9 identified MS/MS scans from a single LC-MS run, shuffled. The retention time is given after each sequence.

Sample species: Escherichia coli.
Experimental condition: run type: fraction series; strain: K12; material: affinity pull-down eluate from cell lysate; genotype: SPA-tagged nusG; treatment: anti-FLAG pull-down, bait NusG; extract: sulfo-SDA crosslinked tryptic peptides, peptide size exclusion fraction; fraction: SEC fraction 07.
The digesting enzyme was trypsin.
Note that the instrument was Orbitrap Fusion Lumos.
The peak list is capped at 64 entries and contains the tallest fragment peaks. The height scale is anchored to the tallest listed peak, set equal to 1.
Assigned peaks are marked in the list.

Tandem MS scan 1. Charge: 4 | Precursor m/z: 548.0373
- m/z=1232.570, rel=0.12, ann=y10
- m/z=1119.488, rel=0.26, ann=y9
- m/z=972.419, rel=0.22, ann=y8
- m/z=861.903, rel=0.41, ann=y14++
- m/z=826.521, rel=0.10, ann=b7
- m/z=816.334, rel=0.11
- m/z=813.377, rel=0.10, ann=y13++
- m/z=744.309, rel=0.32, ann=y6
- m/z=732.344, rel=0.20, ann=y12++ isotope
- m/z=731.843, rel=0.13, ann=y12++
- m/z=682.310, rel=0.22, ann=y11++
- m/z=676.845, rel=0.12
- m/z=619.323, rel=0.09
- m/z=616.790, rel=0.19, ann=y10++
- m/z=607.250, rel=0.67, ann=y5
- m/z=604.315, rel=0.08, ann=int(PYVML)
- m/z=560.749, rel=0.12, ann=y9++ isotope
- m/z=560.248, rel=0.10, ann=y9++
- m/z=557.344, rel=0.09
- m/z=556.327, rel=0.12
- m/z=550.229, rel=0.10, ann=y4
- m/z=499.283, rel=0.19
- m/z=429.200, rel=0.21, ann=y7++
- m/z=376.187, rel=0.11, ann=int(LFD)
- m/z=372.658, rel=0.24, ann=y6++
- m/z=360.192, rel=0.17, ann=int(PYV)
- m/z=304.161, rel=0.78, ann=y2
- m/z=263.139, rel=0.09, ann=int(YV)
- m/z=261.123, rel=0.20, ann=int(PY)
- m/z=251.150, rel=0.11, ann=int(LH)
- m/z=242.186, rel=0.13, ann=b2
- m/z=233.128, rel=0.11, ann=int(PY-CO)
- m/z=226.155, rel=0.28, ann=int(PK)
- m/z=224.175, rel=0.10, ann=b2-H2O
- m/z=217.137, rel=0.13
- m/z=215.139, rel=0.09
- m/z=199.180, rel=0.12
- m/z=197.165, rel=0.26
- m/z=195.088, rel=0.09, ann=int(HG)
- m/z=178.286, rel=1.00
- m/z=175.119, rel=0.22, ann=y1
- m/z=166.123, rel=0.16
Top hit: KLPKPYVMLFDLHGMDER (prob. 0.99)
tR = 38.5 min

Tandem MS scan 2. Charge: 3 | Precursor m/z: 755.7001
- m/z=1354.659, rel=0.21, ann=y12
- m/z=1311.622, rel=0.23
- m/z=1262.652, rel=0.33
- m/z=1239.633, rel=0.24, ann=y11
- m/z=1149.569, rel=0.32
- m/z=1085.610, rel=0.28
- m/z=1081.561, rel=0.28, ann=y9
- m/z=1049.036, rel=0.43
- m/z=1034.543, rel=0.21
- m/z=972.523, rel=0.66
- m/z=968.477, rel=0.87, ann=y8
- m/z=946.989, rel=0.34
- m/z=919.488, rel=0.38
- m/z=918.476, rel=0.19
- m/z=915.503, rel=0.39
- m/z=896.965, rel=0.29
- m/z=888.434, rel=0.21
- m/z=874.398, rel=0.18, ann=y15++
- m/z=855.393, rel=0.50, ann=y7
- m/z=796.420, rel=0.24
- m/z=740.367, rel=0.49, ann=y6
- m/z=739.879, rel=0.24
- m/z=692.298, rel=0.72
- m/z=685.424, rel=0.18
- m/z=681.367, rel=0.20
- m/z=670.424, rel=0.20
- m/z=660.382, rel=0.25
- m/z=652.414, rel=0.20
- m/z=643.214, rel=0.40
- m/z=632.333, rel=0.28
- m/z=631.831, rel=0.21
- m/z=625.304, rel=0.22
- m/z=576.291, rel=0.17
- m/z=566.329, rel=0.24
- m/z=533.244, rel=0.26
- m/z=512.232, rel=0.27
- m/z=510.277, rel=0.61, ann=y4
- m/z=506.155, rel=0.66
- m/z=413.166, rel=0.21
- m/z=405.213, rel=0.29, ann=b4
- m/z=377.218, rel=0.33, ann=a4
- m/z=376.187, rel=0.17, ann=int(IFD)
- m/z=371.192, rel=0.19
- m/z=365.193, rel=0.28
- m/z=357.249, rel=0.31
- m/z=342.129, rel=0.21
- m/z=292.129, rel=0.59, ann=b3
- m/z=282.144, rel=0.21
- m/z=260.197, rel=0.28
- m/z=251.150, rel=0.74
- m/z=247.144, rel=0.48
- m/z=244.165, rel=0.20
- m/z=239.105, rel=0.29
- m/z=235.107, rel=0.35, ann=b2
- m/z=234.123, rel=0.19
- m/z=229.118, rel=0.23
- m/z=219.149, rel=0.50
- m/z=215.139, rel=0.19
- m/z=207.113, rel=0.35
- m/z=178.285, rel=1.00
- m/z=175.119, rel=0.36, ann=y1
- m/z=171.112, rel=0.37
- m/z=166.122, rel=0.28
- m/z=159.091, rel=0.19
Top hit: YAGLIFDMDGTILDTEPTHR (prob. 0.99)
tR = 59.7 min

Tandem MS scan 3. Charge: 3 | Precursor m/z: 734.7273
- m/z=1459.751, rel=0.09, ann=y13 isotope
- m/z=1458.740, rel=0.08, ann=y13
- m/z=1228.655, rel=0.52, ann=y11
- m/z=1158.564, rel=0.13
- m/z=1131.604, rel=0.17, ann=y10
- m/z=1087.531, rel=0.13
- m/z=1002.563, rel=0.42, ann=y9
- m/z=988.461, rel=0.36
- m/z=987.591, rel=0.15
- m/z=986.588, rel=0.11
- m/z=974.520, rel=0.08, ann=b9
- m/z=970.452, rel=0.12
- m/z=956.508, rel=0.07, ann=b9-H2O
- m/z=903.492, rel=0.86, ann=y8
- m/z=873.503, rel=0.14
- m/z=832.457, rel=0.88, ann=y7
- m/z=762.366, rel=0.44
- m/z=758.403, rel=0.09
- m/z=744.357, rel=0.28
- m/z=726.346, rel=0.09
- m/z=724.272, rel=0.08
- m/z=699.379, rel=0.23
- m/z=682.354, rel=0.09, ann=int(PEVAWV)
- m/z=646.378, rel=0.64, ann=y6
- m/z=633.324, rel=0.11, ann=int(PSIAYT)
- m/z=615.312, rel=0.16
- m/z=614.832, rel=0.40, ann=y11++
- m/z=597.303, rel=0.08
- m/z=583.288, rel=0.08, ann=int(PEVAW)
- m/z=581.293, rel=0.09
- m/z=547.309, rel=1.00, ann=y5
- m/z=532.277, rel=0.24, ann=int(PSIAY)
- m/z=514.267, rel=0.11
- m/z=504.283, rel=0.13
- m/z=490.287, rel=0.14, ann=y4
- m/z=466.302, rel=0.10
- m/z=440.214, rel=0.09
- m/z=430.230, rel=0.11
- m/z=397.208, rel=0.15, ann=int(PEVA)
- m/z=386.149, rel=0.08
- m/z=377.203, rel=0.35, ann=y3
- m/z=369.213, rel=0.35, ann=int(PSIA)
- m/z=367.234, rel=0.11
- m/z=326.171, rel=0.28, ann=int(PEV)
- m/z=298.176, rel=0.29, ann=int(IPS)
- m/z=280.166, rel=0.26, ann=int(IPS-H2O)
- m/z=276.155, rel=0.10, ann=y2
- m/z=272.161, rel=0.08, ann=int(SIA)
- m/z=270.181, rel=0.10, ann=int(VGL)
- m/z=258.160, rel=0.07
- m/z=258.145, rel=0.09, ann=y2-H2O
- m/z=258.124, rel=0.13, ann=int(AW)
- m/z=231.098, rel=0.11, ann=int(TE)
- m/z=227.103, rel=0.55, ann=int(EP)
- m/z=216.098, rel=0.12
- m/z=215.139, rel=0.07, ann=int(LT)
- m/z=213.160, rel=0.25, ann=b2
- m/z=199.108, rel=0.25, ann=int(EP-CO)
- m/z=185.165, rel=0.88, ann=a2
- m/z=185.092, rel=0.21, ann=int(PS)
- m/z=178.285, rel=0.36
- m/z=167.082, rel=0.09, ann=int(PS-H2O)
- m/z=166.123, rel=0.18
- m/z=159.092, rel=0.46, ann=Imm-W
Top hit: VIPSIAYTEPEVAWVGLTEK (prob. 0.99)
tR = 67.0 min

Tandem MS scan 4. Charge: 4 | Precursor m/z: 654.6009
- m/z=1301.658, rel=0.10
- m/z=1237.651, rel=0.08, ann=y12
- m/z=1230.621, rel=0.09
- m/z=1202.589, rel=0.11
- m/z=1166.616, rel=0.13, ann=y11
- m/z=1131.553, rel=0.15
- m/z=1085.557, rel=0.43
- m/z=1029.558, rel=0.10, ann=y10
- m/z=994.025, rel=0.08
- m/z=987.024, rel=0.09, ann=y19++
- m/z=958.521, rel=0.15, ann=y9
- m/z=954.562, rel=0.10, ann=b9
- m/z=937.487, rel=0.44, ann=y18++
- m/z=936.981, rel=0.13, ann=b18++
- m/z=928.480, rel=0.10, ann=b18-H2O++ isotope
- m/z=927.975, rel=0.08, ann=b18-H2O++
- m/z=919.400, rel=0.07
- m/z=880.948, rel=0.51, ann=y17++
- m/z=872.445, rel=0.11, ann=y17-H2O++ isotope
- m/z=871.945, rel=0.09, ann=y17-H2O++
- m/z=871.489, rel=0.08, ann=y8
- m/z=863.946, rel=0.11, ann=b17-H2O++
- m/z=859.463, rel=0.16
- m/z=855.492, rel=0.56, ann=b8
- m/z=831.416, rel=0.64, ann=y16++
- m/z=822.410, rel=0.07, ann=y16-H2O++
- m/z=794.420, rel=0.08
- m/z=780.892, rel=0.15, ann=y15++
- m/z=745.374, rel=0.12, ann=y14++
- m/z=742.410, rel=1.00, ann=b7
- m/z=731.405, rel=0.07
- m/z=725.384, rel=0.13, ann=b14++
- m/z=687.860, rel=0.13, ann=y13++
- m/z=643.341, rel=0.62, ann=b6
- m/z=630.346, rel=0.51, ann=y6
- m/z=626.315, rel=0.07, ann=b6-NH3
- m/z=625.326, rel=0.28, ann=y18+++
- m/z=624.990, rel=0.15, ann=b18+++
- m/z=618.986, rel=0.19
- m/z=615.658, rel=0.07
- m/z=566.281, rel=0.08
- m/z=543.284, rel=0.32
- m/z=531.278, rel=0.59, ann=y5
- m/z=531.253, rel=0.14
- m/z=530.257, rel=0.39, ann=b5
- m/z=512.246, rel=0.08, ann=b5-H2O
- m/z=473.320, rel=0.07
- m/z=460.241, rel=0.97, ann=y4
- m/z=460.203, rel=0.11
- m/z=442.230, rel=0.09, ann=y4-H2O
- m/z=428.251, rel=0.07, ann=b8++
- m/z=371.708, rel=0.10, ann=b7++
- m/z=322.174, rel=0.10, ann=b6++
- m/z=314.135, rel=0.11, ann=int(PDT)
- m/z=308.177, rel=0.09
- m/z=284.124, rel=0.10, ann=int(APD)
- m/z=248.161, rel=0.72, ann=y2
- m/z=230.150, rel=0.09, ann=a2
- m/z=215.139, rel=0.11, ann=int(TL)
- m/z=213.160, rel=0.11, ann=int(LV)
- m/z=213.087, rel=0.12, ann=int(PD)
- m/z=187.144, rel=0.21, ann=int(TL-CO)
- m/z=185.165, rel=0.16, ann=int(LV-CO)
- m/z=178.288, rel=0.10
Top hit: KEGNTLVIVTADHAHASQIVAPDTK (prob. 0.99)
tR = 22.3 min

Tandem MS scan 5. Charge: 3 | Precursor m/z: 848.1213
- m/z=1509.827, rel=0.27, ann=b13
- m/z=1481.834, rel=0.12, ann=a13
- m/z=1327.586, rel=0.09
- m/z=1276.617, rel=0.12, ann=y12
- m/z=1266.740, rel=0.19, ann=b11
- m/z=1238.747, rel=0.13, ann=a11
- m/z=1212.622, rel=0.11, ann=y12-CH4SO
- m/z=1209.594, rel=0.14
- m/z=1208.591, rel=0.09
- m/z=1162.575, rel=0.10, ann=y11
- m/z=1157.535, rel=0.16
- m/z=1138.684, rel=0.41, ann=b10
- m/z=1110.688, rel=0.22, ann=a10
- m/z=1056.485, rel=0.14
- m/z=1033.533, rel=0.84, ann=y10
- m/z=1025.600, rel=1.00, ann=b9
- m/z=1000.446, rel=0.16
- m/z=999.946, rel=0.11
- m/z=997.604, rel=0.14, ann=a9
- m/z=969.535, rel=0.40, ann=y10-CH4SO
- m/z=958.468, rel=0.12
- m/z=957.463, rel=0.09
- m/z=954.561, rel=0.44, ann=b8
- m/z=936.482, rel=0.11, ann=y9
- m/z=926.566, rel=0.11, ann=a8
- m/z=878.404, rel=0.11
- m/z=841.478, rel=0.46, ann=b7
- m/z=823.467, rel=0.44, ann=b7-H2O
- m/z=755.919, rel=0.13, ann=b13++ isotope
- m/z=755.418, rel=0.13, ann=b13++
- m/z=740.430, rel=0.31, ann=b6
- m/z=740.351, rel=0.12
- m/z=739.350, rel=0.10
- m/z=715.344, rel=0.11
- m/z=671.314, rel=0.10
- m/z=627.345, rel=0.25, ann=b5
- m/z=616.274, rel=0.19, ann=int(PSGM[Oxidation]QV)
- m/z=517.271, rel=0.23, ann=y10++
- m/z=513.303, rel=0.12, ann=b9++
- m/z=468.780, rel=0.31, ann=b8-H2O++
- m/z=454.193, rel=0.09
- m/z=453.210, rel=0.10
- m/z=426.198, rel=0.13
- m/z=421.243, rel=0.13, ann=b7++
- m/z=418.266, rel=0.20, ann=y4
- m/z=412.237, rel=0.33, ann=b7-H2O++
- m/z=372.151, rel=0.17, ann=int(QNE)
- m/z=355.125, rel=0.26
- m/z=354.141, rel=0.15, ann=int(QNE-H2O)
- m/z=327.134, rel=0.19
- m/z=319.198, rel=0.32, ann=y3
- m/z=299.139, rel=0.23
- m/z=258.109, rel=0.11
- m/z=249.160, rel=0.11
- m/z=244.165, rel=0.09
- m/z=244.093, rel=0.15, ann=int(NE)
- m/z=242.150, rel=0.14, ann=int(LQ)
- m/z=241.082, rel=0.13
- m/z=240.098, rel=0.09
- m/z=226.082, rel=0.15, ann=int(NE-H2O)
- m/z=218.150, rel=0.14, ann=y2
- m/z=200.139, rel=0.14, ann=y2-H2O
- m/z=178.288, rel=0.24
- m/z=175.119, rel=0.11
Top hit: RIEEVLTLALQNEPSGM[Oxidation]QVVTAK (prob. 0.99)
tR = 45.4 min

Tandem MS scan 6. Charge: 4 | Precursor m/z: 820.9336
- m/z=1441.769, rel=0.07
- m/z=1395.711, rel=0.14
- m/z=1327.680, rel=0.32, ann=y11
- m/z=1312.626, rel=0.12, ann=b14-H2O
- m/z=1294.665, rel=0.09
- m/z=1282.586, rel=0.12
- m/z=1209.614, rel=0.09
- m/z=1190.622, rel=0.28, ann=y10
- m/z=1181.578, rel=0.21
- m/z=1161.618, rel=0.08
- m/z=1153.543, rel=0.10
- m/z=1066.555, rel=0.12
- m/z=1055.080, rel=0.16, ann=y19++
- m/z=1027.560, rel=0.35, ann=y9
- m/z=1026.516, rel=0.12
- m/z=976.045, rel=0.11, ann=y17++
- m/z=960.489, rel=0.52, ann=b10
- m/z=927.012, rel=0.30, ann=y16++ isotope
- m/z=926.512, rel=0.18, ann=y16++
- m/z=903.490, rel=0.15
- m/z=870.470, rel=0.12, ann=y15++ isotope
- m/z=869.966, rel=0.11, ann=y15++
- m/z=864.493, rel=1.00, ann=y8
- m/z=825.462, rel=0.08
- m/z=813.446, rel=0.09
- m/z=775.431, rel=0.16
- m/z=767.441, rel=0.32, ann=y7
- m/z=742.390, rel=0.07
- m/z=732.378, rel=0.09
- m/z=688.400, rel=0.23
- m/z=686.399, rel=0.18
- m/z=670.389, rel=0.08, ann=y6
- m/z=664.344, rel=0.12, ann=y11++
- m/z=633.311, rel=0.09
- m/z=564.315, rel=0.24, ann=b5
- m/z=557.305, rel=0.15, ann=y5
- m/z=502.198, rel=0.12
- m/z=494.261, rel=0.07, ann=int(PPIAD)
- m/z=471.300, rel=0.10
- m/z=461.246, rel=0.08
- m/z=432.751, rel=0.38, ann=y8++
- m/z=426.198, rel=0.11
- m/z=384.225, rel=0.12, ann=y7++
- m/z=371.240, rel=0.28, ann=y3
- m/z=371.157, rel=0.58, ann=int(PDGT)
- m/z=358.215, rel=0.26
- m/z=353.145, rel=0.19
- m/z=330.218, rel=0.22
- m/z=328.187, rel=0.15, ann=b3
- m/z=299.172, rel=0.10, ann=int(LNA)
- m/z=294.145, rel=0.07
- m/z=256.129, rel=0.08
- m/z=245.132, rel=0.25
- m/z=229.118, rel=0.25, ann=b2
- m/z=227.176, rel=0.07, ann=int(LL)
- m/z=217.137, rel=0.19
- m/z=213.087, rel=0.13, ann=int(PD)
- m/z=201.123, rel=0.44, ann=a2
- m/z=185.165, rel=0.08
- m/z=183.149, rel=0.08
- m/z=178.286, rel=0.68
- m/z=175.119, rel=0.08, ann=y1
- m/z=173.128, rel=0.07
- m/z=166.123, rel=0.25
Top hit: DLVVHPGAGNPDGTVLNALLHYYPPIADVPR (prob. 0.99)
tR = 70.9 min

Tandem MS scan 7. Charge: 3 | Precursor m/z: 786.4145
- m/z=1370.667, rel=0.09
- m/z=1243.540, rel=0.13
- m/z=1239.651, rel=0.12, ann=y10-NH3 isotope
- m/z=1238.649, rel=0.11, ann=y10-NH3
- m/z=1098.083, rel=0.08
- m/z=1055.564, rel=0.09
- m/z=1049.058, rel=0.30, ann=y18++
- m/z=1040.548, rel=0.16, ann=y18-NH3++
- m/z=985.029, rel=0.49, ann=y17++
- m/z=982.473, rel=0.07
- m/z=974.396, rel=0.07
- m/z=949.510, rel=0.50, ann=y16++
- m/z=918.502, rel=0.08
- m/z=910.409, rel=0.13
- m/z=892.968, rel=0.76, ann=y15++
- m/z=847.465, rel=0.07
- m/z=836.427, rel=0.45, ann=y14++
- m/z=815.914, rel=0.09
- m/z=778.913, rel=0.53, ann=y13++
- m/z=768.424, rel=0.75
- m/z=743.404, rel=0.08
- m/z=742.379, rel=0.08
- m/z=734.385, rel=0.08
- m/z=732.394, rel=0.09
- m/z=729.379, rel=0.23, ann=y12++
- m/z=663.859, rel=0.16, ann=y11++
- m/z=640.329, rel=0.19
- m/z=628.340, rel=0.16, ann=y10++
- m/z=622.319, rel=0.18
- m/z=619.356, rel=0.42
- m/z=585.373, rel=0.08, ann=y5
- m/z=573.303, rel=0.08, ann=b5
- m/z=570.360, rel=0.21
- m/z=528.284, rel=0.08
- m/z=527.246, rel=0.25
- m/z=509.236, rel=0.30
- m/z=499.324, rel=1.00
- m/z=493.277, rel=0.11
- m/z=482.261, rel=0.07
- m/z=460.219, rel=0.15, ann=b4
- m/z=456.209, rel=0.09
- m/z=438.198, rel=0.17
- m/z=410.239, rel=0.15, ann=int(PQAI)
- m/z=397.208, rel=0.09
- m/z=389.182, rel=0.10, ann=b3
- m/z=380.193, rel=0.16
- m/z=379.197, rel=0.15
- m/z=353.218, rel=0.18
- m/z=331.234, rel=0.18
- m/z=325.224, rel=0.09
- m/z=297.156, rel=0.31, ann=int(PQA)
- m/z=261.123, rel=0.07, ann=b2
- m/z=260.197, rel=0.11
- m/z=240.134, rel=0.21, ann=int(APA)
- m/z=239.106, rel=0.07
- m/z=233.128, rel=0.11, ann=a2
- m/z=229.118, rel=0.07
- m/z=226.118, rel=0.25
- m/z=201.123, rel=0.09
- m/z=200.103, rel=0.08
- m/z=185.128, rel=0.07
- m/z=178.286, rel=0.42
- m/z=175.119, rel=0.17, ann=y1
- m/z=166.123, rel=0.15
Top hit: YPQAIIDVMAPAWC[Carbamidomethyl]RPLLSR (prob. 0.99)
tR = 60.6 min

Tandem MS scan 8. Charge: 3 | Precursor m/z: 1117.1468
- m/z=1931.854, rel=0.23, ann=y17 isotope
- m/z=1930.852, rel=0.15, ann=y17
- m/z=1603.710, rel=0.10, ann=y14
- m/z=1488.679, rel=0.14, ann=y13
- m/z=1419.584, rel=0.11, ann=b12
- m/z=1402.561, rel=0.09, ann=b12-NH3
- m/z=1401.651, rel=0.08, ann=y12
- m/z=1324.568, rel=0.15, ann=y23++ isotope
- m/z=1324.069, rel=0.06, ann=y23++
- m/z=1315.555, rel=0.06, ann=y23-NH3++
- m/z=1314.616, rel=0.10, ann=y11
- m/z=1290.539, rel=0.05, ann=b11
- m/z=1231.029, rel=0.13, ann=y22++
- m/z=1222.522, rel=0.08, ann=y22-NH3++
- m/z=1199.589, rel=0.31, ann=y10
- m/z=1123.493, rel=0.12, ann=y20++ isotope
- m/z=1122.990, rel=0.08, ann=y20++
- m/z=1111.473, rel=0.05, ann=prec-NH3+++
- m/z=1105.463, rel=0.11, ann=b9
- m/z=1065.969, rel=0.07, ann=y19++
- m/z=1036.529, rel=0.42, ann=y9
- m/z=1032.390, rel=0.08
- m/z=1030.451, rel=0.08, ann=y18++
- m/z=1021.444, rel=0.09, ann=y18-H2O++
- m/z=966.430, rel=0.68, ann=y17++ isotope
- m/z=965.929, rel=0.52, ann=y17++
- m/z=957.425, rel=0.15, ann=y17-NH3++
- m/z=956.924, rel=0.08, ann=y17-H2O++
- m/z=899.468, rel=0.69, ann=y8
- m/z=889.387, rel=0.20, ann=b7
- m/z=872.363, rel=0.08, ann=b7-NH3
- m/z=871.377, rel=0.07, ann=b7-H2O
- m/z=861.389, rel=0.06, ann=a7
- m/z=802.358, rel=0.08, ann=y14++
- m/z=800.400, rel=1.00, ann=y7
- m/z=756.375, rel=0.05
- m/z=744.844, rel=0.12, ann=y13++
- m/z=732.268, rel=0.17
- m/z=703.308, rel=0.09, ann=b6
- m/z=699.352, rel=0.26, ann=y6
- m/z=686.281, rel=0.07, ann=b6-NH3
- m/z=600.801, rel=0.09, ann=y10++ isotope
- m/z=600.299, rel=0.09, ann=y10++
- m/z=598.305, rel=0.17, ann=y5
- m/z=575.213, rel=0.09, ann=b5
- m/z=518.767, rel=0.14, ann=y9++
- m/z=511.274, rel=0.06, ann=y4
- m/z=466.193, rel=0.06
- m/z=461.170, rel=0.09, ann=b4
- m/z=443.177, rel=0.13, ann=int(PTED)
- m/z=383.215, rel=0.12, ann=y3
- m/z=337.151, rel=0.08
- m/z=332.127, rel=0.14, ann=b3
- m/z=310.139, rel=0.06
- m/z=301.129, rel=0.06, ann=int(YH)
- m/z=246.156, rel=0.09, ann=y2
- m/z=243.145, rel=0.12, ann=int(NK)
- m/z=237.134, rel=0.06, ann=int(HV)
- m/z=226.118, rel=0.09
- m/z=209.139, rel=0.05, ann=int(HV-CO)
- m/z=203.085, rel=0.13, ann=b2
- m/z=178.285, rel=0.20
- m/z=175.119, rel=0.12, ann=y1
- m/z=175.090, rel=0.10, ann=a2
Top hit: MAEENKWTDNAEPTEDSSDYHVTTSQHAR (prob. 0.99)
tR = 20.5 min

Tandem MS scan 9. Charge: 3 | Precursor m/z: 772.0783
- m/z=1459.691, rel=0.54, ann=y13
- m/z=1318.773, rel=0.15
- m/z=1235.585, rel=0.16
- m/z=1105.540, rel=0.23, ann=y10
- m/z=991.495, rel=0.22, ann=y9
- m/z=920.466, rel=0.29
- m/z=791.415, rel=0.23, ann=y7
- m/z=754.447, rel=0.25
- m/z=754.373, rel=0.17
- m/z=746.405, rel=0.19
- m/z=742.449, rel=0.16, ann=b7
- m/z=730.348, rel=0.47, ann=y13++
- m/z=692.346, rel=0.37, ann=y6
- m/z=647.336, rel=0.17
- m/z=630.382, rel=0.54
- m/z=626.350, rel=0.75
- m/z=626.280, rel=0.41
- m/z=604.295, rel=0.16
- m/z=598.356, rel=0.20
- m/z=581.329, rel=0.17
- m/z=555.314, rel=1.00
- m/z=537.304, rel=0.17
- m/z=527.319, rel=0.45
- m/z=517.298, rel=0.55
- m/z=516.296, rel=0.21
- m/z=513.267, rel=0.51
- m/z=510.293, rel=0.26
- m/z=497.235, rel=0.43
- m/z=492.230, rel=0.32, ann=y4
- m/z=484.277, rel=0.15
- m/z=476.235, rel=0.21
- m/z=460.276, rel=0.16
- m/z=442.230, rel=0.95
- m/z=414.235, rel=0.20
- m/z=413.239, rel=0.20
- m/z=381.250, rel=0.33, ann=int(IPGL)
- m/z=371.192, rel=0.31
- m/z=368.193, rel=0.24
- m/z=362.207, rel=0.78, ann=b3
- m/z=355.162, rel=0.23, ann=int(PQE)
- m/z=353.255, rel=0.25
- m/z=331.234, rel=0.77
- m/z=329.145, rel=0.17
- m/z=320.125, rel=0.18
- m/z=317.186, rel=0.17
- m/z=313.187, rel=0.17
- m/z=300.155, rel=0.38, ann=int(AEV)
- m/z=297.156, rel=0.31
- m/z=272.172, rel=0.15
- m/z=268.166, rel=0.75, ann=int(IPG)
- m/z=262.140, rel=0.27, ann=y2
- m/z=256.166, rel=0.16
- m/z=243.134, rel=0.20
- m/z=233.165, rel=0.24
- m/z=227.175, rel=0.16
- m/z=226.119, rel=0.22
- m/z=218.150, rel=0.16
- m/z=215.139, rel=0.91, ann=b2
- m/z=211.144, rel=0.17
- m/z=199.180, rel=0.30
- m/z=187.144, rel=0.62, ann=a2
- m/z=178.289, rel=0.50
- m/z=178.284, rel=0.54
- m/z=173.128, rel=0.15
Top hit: TLFIPGLLPQENAEVTVTEDK (prob. 0.99)
tR = 64.6 min